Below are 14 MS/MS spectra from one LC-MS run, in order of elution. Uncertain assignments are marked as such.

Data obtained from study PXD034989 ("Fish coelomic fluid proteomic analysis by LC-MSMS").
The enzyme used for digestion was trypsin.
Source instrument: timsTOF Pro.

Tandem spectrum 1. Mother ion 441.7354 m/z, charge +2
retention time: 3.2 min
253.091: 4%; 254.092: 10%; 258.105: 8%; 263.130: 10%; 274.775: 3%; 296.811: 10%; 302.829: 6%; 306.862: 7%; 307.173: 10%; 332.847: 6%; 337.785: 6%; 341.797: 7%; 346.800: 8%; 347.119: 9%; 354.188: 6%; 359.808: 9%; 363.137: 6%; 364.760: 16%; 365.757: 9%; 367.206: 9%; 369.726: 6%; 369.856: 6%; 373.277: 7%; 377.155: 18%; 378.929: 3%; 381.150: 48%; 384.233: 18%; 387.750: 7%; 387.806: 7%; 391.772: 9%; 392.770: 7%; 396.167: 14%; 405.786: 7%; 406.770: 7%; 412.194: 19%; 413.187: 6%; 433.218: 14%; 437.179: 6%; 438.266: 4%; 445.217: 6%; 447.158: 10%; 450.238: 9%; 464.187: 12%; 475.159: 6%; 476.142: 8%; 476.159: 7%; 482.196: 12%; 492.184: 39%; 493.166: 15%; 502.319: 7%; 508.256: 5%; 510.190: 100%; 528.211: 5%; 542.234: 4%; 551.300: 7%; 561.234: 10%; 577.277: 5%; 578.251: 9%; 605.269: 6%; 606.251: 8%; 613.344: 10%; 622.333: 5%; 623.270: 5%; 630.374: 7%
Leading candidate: not identified

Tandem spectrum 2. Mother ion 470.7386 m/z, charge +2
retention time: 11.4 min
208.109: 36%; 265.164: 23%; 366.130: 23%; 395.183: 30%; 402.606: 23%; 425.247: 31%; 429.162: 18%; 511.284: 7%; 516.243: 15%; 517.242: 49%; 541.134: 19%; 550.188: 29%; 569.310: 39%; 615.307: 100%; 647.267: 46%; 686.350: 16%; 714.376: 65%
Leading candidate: EPVVPEDR (prob. 0.70)
Assigned peaks:
208.109: 36% ?; 265.164: 23% ?; 366.130: 23% ?; 395.183: 30% ?; 402.606: 23% ?; 425.247: 31% b4; 429.162: 18% ?; 511.284: 7% ?; 516.243: 15% y4; 517.242: 49% ?; 541.134: 19% ?; 550.188: 29% ?; 569.310: 39% ?; 615.307: 100% y5; 647.267: 46% ?; 686.350: 16% ?; 714.376: 65% y6

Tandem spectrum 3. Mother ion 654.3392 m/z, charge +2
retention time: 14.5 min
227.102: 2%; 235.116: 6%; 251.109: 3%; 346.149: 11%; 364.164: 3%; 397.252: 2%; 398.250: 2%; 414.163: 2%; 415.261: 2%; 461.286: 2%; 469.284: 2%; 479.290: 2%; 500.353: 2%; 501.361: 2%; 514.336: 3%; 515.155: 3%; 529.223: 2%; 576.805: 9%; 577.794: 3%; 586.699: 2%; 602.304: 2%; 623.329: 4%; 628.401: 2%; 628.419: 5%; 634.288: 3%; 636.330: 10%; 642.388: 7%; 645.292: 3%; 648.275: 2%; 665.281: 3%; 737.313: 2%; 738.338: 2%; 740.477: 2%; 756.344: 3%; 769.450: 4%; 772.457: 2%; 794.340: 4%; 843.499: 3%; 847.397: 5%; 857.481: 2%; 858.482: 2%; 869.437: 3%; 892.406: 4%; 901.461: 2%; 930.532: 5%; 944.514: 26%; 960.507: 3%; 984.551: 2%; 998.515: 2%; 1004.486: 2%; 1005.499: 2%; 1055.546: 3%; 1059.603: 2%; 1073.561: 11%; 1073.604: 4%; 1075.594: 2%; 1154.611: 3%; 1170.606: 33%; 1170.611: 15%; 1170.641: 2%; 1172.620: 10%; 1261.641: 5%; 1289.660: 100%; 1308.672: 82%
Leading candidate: HPEVVESNQLR (prob. 0.65)
Assigned peaks:
227.102: 2% ?; 235.116: 6% b2; 251.109: 3% ?; 346.149: 11% b3-18; 364.164: 3% b3; 397.252: 2% ?; 398.250: 2% y3-18; 414.163: 2% ?; 415.261: 2% ?; 461.286: 2% ?; 469.284: 2% ?; 479.290: 2% ?; 500.353: 2% ?; 501.361: 2% ?; 514.336: 3% ?; 515.155: 3% ?; 529.223: 2% ?; 576.805: 9% y10-18^2+; 577.794: 3% ?; 586.699: 2% ?; 602.304: 2% ?; 623.329: 4% ?; 628.401: 2% ?; 628.419: 5% ?; 634.288: 3% ?; 636.330: 10% ?; 642.388: 7% ?; 645.292: 3% ?; 648.275: 2% ?; 665.281: 3% ?; 737.313: 2% ?; 738.338: 2% ?; 740.477: 2% ?; 756.344: 3% ?; 769.450: 4% ?; 772.457: 2% ?; 794.340: 4% ?; 843.499: 3% ?; 847.397: 5% ?; 857.481: 2% ?; 858.482: 2% ?; 869.437: 3% ?; 892.406: 4% b8; 901.461: 2% ?; 930.532: 5% ?; 944.514: 26% y8; 960.507: 3% ?; 984.551: 2% ?; 998.515: 2% ?; 1004.486: 2% ?; 1005.499: 2% ?; 1055.546: 3% y9-18; 1059.603: 2% ?; 1073.561: 11% y9; 1073.604: 4% ?; 1075.594: 2% ?; 1154.611: 3% ?; 1170.606: 33% ?; 1170.611: 15% y10; 1170.641: 2% ?; 1172.620: 10% ?; 1261.641: 5% ?; 1289.660: 100% ?; 1308.672: 82% ?

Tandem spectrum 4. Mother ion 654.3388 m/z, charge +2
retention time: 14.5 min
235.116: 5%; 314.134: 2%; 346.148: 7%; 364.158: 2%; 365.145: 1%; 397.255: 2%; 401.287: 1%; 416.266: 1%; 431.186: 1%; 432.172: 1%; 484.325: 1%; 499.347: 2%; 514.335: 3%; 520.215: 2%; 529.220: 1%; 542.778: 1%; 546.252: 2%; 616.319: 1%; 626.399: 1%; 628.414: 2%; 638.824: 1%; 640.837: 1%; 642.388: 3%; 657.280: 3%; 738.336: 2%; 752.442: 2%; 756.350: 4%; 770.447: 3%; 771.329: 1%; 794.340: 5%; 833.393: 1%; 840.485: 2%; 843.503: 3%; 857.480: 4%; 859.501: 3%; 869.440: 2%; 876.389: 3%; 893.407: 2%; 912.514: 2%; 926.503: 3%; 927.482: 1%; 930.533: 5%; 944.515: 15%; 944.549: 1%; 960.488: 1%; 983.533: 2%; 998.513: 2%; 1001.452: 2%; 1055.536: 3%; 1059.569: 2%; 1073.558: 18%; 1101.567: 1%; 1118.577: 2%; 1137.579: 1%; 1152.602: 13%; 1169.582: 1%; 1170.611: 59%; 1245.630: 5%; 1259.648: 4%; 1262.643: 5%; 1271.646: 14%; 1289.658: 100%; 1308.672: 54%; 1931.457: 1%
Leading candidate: HPEVVESNQLR (prob. 0.65)
Assigned peaks:
235.116: 5% b2; 314.134: 2% ?; 346.148: 7% b3-18; 364.158: 2% b3; 365.145: 1% ?; 397.255: 2% ?; 401.287: 1% ?; 416.266: 1% y3; 431.186: 1% ?; 432.172: 1% ?; 484.325: 1% ?; 499.347: 2% ?; 514.335: 3% ?; 520.215: 2% ?; 529.220: 1% ?; 542.778: 1% ?; 546.252: 2% ?; 616.319: 1% ?; 626.399: 1% ?; 628.414: 2% ?; 638.824: 1% ?; 640.837: 1% ?; 642.388: 3% ?; 657.280: 3% ?; 738.336: 2% ?; 752.442: 2% ?; 756.350: 4% ?; 770.447: 3% ?; 771.329: 1% ?; 794.340: 5% ?; 833.393: 1% ?; 840.485: 2% ?; 843.503: 3% ?; 857.480: 4% ?; 859.501: 3% ?; 869.440: 2% ?; 876.389: 3% ?; 893.407: 2% ?; 912.514: 2% ?; 926.503: 3% y8-18; 927.482: 1% y8-17; 930.533: 5% ?; 944.515: 15% y8; 944.549: 1% ?; 960.488: 1% ?; 983.533: 2% ?; 998.513: 2% ?; 1001.452: 2% ?; 1055.536: 3% y9-18; 1059.569: 2% ?; 1073.558: 18% y9; 1101.567: 1% ?; 1118.577: 2% ?; 1137.579: 1% ?; 1152.602: 13% y10-18; 1169.582: 1% ?; 1170.611: 59% y10; 1245.630: 5% ?; 1259.648: 4% ?; 1262.643: 5% ?; 1271.646: 14% ?; 1289.658: 100% ?; 1308.672: 54% ?; 1931.457: 1% ?

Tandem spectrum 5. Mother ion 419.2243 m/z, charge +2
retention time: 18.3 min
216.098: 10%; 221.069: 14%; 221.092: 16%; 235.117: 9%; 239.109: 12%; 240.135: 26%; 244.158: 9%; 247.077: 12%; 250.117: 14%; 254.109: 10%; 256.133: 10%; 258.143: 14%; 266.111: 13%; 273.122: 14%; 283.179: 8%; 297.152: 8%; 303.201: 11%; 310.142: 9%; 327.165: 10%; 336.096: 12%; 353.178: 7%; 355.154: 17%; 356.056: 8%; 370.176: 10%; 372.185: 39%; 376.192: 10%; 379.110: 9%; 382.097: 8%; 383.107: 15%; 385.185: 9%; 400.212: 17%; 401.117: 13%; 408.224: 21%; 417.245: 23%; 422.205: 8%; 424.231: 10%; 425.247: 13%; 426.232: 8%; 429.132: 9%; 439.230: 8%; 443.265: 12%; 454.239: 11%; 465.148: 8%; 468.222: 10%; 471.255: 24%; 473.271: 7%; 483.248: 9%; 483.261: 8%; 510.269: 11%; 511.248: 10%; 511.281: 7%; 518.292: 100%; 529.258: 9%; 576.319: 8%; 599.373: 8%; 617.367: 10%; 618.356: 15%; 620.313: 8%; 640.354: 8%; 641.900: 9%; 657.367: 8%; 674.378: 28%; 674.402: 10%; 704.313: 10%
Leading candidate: YGVTNVGK (prob. 0.80)
Assigned peaks:
216.098: 10% ?; 221.069: 14% ?; 221.092: 16% b2; 235.117: 9% ?; 239.109: 12% ?; 240.135: 26% int. GVT-18; 244.158: 9% ?; 247.077: 12% ?; 250.117: 14% ?; 254.109: 10% ?; 256.133: 10% ?; 258.143: 14% int. GVT; 266.111: 13% ?; 273.122: 14% ?; 283.179: 8% ?; 297.152: 8% ?; 303.201: 11% y3; 310.142: 9% ?; 327.165: 10% ?; 336.096: 12% ?; 353.178: 7% ?; 355.154: 17% ?; 356.056: 8% ?; 370.176: 10% ?; 372.185: 39% int. GVTN; 376.192: 10% ?; 379.110: 9% ?; 382.097: 8% ?; 383.107: 15% ?; 385.185: 9% ?; 400.212: 17% y4-17; 401.117: 13% ?; 408.224: 21% ?; 417.245: 23% y4; 422.205: 8% ?; 424.231: 10% ?; 425.247: 13% ?; 426.232: 8% ?; 429.132: 9% ?; 439.230: 8% ?; 443.265: 12% ?; 454.239: 11% ?; 465.148: 8% ?; 468.222: 10% ?; 471.255: 24% ?; 473.271: 7% ?; 483.248: 9% ?; 483.261: 8% ?; 510.269: 11% ?; 511.248: 10% ?; 511.281: 7% ?; 518.292: 100% y5; 529.258: 9% ?; 576.319: 8% ?; 599.373: 8% ?; 617.367: 10% y6; 618.356: 15% ?; 620.313: 8% ?; 640.354: 8% ?; 641.900: 9% ?; 657.367: 8% y7-17; 674.378: 28% y7; 674.402: 10% ?; 704.313: 10% ?

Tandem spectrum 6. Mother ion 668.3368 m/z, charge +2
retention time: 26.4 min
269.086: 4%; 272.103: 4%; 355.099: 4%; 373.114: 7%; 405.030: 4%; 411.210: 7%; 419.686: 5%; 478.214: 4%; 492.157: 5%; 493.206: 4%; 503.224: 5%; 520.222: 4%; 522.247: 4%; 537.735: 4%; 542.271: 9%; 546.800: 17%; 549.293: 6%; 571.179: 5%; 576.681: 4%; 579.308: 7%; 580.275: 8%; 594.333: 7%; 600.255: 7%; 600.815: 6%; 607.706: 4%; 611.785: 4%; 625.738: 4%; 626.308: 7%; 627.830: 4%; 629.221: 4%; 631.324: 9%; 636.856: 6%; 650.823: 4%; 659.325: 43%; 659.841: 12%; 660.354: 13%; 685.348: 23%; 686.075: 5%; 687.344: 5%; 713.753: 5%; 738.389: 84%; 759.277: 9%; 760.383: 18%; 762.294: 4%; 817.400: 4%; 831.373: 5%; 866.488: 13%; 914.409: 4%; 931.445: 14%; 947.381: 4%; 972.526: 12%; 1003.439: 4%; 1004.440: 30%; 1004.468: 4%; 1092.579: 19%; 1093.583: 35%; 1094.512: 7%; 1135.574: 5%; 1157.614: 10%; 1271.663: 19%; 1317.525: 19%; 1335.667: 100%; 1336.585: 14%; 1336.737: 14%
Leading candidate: QDPEKPVYFGR (prob. 0.70)
Assigned peaks:
269.086: 4% ?; 272.103: 4% ?; 355.099: 4% ?; 373.114: 7% ?; 405.030: 4% ?; 411.210: 7% ?; 419.686: 5% ?; 478.214: 4% ?; 492.157: 5% ?; 493.206: 4% ?; 503.224: 5% ?; 520.222: 4% ?; 522.247: 4% ?; 537.735: 4% ?; 542.271: 9% y4; 546.800: 17% y9^2+; 549.293: 6% ?; 571.179: 5% ?; 576.681: 4% ?; 579.308: 7% ?; 580.275: 8% b5-18; 594.333: 7% ?; 600.255: 7% ?; 600.815: 6% ?; 607.706: 4% ?; 611.785: 4% ?; 625.738: 4% ?; 626.308: 7% ?; 627.830: 4% ?; 629.221: 4% ?; 631.324: 9% ?; 636.856: 6% ?; 650.823: 4% ?; 659.325: 43% precursor-18^2+; 659.841: 12% ?; 660.354: 13% ?; 685.348: 23% ?; 686.075: 5% ?; 687.344: 5% ?; 713.753: 5% ?; 738.389: 84% y6; 759.277: 9% ?; 760.383: 18% ?; 762.294: 4% ?; 817.400: 4% ?; 831.373: 5% ?; 866.488: 13% y7; 914.409: 4% ?; 931.445: 14% ?; 947.381: 4% ?; 972.526: 12% ?; 1003.439: 4% ?; 1004.440: 30% ?; 1004.468: 4% ?; 1092.579: 19% y9; 1093.583: 35% ?; 1094.512: 7% ?; 1135.574: 5% ?; 1157.614: 10% ?; 1271.663: 19% ?; 1317.525: 19% ?; 1335.667: 100% precursor; 1336.585: 14% ?; 1336.737: 14% ?

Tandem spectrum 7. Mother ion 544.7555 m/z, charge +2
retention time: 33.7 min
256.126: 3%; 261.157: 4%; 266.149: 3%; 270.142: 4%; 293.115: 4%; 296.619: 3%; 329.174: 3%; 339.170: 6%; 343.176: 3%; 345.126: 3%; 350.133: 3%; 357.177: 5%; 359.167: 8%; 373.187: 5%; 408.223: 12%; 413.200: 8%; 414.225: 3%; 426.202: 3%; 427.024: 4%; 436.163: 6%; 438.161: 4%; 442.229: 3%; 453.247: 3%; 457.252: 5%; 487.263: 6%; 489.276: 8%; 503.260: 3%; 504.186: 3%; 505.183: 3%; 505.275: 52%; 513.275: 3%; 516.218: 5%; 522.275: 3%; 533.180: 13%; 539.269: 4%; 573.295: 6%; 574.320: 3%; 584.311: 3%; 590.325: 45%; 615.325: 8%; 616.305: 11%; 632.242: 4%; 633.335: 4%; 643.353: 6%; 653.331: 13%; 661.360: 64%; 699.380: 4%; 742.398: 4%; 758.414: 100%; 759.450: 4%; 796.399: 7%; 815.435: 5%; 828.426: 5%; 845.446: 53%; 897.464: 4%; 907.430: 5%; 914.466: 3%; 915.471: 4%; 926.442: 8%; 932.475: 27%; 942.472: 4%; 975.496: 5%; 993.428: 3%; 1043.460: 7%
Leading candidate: YEYQPFGGK (prob. 0.95)
Formula: C52H69N11O15 | Monoisotopic mass: 1087.4975 Da
Assigned peaks:
256.126: 3% ?; 261.157: 4% y3; 266.149: 3% ?; 270.142: 4% ?; 293.115: 4% b2; 296.619: 3% ?; 329.174: 3% ?; 339.170: 6% ?; 343.176: 3% ?; 345.126: 3% ?; 350.133: 3% ?; 357.177: 5% ?; 359.167: 8% ?; 373.187: 5% ?; 408.223: 12% y4; 413.200: 8% ?; 414.225: 3% ?; 426.202: 3% ?; 427.024: 4% ?; 436.163: 6% ?; 438.161: 4% b3-18; 442.229: 3% ?; 453.247: 3% ?; 457.252: 5% ?; 487.263: 6% ?; 489.276: 8% ?; 503.260: 3% ?; 504.186: 3% ?; 505.183: 3% ?; 505.275: 52% y5; 513.275: 3% ?; 516.218: 5% ?; 522.275: 3% ?; 533.180: 13% ?; 539.269: 4% ?; 573.295: 6% ?; 574.320: 3% ?; 584.311: 3% ?; 590.325: 45% ?; 615.325: 8% ?; 616.305: 11% y6-17; 632.242: 4% ?; 633.335: 4% y6; 643.353: 6% ?; 653.331: 13% ?; 661.360: 64% ?; 699.380: 4% ?; 742.398: 4% ?; 758.414: 100% ?; 759.450: 4% ?; 796.399: 7% y7; 815.435: 5% ?; 828.426: 5% ?; 845.446: 53% ?; 897.464: 4% ?; 907.430: 5% y8-18; 914.466: 3% ?; 915.471: 4% ?; 926.442: 8% ?; 932.475: 27% ?; 942.472: 4% ?; 975.496: 5% ?; 993.428: 3% ?; 1043.460: 7% ?

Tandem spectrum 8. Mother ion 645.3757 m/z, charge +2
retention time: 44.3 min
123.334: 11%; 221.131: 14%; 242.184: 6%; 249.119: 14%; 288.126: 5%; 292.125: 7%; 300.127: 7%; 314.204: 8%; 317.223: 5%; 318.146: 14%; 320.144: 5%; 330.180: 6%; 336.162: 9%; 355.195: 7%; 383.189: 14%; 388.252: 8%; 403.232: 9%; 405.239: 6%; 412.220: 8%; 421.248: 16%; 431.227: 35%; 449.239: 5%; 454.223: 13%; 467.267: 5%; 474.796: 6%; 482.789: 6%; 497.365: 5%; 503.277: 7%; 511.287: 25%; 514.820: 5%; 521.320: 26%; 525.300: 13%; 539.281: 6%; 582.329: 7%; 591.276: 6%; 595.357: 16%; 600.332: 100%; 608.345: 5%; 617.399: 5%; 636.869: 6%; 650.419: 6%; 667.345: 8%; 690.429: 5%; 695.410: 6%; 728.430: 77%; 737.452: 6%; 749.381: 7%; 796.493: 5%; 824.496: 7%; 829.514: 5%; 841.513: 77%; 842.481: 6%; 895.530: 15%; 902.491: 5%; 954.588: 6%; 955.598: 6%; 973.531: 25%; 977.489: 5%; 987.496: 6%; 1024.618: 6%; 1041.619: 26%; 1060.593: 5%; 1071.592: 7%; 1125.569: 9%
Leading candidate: unassigned

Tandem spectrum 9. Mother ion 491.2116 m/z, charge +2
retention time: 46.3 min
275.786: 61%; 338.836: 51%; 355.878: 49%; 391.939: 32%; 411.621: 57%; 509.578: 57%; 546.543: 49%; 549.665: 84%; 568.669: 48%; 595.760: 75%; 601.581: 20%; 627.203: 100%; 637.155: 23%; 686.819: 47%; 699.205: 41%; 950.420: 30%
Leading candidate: unknown

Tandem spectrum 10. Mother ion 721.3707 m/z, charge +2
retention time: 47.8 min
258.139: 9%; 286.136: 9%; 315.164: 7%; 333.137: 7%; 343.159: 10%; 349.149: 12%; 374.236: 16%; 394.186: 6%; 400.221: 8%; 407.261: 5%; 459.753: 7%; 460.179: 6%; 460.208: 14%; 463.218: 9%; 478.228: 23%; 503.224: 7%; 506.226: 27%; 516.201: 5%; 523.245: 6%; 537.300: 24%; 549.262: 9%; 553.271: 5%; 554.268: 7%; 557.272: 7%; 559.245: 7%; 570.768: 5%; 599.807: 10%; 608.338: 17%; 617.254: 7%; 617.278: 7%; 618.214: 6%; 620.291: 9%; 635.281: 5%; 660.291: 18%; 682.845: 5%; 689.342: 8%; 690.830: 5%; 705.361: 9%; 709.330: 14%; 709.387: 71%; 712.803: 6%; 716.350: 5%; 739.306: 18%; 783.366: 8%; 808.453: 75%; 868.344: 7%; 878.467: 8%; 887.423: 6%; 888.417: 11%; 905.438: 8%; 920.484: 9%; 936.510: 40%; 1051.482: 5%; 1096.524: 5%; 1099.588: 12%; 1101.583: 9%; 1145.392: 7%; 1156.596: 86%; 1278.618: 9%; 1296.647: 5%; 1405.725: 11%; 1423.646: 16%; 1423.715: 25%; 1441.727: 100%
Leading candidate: unknown

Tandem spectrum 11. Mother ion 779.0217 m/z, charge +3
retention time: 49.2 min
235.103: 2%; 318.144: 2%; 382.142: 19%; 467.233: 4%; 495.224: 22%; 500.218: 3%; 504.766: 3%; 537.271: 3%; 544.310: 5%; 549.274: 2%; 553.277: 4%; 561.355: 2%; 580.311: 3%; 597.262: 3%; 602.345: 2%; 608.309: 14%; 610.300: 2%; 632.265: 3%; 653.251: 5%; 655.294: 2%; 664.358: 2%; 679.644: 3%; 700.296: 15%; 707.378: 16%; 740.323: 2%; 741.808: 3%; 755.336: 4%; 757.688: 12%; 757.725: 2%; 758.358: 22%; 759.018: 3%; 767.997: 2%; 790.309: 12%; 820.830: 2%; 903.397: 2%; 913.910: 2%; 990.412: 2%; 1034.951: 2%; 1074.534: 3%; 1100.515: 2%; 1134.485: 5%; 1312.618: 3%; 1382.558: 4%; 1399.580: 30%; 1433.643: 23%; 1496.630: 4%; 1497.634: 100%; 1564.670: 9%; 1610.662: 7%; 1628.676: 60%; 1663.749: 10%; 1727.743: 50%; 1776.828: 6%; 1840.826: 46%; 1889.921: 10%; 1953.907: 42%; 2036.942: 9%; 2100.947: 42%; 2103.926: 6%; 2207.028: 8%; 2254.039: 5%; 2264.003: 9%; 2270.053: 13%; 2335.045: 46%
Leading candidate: AYM[+15.9949]LLVMPHEGSSLHDM[+15.9949]ESR (prob. 0.99)
Formula: C98H155N27O33S3 | Monoisotopic mass: 2334.0443 Da
Assigned peaks:
235.103: 2% b2; 318.144: 2% b3-64; 382.142: 19% b3; 467.233: 4% a4; 495.224: 22% b4; 500.218: 3% ?; 504.766: 3% ?; 537.271: 3% int. YM[+15.9949]LL; 544.310: 5% b5-64; 549.274: 2% ?; 553.277: 4% ?; 561.355: 2% ?; 580.311: 3% a5; 597.262: 3% ?; 602.345: 2% ?; 608.309: 14% b5; 610.300: 2% ?; 632.265: 3% y11^2+; 653.251: 5% y5; 655.294: 2% ?; 664.358: 2% ?; 679.644: 3% ?; 700.296: 15% ?; 707.378: 16% b6; 740.323: 2% y13-18^2+; 741.808: 3% ?; 755.336: 4% y19^3+; 757.688: 12% precursor-64^3+; 757.725: 2% ?; 758.358: 22% ?; 759.018: 3% ?; 767.997: 2% ?; 790.309: 12% y6; 820.830: 2% ?; 903.397: 2% y7; 913.910: 2% ?; 990.412: 2% ?; 1034.951: 2% ?; 1074.534: 3% ?; 1100.515: 2% ?; 1134.485: 5% y10; 1312.618: 3% ?; 1382.558: 4% y12-18; 1399.580: 30% ?; 1433.643: 23% y13-64; 1496.630: 4% ?; 1497.634: 100% y13; 1564.670: 9% y14-64; 1610.662: 7% y14-18; 1628.676: 60% y14; 1663.749: 10% y15-64; 1727.743: 50% y15; 1776.828: 6% y16-64; 1840.826: 46% y16; 1889.921: 10% y17-64; 1953.907: 42% y17; 2036.942: 9% y18-64; 2100.947: 42% y18; 2103.926: 6% ?; 2207.028: 8% ?; 2254.039: 5% ?; 2264.003: 9% y19; 2270.053: 13% ?; 2335.045: 46% precursor

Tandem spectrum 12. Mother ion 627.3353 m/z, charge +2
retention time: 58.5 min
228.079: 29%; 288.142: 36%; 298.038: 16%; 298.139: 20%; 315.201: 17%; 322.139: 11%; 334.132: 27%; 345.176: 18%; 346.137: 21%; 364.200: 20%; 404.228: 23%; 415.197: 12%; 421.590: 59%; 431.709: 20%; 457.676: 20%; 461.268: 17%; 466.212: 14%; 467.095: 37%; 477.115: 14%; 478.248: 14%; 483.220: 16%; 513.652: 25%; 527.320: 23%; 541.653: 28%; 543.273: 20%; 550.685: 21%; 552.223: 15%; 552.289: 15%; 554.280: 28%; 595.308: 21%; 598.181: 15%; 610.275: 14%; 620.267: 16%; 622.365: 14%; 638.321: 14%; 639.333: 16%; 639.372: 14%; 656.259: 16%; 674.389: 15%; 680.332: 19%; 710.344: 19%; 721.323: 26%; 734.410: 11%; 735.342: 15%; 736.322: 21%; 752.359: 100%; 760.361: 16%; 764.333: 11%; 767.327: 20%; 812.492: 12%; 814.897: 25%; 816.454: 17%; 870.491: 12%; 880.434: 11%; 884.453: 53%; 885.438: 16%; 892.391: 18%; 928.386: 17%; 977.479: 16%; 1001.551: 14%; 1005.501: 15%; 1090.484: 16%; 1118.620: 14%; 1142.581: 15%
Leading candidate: LFLQNFSASAR (prob. 0.80)
Assigned peaks:
228.079: 29% ?; 288.142: 36% ?; 298.038: 16% ?; 298.139: 20% ?; 315.201: 17% ?; 322.139: 11% ?; 334.132: 27% ?; 345.176: 18% ?; 346.137: 21% ?; 364.200: 20% ?; 404.228: 23% y4; 415.197: 12% ?; 421.590: 59% ?; 431.709: 20% y8-18^2+; 457.676: 20% ?; 461.268: 17% ?; 466.212: 14% ?; 467.095: 37% ?; 477.115: 14% ?; 478.248: 14% ?; 483.220: 16% ?; 513.652: 25% ?; 527.320: 23% ?; 541.653: 28% ?; 543.273: 20% ?; 550.685: 21% ?; 552.223: 15% ?; 552.289: 15% ?; 554.280: 28% ?; 595.308: 21% ?; 598.181: 15% ?; 610.275: 14% ?; 620.267: 16% ?; 622.365: 14% ?; 638.321: 14% y6; 639.333: 16% ?; 639.372: 14% ?; 656.259: 16% ?; 674.389: 15% ?; 680.332: 19% ?; 710.344: 19% ?; 721.323: 26% ?; 734.410: 11% ?; 735.342: 15% y7-17; 736.322: 21% ?; 752.359: 100% y7; 760.361: 16% ?; 764.333: 11% ?; 767.327: 20% ?; 812.492: 12% ?; 814.897: 25% ?; 816.454: 17% ?; 870.491: 12% ?; 880.434: 11% y8; 884.453: 53% ?; 885.438: 16% ?; 892.391: 18% ?; 928.386: 17% ?; 977.479: 16% ?; 1001.551: 14% ?; 1005.501: 15% ?; 1090.484: 16% ?; 1118.620: 14% ?; 1142.581: 15% ?

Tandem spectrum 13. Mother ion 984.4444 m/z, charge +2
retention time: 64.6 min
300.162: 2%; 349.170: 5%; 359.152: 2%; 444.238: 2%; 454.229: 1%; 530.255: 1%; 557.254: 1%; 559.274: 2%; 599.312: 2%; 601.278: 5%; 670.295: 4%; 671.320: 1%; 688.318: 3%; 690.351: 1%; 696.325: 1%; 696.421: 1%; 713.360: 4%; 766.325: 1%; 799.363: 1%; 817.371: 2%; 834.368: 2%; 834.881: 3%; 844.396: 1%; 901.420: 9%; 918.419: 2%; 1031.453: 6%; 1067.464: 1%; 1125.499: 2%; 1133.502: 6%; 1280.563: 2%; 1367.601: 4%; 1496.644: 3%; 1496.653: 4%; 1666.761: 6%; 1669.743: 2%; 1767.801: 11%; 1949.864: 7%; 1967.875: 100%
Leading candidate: AETGLESFTMGMNHLSDK (prob. 0.99)
Formula: C82H130N22O30S2 | Monoisotopic mass: 1966.8765 Da | Protein match: Cathepsin propeptide inhibitor domain-containing protein (A0A674F6M3) | Protein positions: 50-67
Assigned peaks:
300.162: 2% ?; 349.170: 5% y3; 359.152: 2% b4; 444.238: 2% y4-18; 454.229: 1% b5-18; 530.255: 1% ?; 557.254: 1% ?; 559.274: 2% ?; 599.312: 2% y5; 601.278: 5% b6; 670.295: 4% b7-18; 671.320: 1% ?; 688.318: 3% b7; 690.351: 1% ?; 696.325: 1% y6-17; 696.421: 1% ?; 713.360: 4% y6; 766.325: 1% ?; 799.363: 1% ?; 817.371: 2% b8-18; 834.368: 2% ?; 834.881: 3% ?; 844.396: 1% y7; 901.420: 9% y8; 918.419: 2% b9-18; 1031.453: 6% ?; 1067.464: 1% b10; 1125.499: 2% ?; 1133.502: 6% y10; 1280.563: 2% y11; 1367.601: 4% y12; 1496.644: 3% ?; 1496.653: 4% y13; 1666.761: 6% y15; 1669.743: 2% ?; 1767.801: 11% y16; 1949.864: 7% ?; 1967.875: 100% precursor

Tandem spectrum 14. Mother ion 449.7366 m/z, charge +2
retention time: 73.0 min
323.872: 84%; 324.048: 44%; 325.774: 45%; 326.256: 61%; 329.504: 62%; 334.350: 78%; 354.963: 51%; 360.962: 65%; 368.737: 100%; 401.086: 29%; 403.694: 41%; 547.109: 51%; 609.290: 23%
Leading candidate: HSSSLPTLG (prob. 0.45)
Assigned peaks:
323.872: 84% ?; 324.048: 44% ?; 325.774: 45% ?; 326.256: 61% ?; 329.504: 62% ?; 334.350: 78% ?; 354.963: 51% ?; 360.962: 65% ?; 368.737: 100% ?; 401.086: 29% ?; 403.694: 41% ?; 547.109: 51% ?; 609.290: 23% b6